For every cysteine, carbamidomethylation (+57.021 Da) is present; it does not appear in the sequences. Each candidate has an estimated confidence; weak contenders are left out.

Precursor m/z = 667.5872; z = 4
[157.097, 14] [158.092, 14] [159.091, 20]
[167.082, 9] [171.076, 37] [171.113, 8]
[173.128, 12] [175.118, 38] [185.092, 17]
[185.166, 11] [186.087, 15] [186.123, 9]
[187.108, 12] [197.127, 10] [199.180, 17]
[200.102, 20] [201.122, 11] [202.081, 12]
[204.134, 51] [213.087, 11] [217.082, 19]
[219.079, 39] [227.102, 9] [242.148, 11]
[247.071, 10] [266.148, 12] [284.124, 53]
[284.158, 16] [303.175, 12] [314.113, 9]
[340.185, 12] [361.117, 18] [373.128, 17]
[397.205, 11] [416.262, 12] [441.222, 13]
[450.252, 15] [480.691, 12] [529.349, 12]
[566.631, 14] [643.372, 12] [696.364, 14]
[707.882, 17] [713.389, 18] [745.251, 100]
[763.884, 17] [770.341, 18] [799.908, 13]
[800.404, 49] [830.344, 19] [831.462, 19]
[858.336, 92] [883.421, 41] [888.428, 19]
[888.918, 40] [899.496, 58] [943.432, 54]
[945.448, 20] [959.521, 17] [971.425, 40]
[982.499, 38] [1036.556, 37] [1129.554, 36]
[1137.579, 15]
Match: AQMNYDLIPSVIYTHPEIAWVGK with a sodium ion in place of a proton (+21.982 Da) (unlocalised)
Reliability: 0.40
What each peak is: 159.091 Imm-W, 186.123 y2-H2O, 187.108 y2-NH3, 200.102 b2, 204.134 y2, 266.148 internal-PSV-H2O, 284.158 internal-PSV, 314.113 b3-NH3, 340.185 internal-PEI, 450.252 y8++, 745.251 b6, 830.344 a7, 858.336 b7, 899.496 y8, 943.432 a8, 971.425 b8, 1036.556 y9

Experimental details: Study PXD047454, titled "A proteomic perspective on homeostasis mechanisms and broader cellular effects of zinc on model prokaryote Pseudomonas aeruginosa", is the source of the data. Species: Pseudomonas aeruginosa PAO1. Experimental condition: material: cells; medium: M9 minimal medium; time: 16 h (mid-log phase). Proteolysis: trypsin. These spectra were measured on Q Exactive.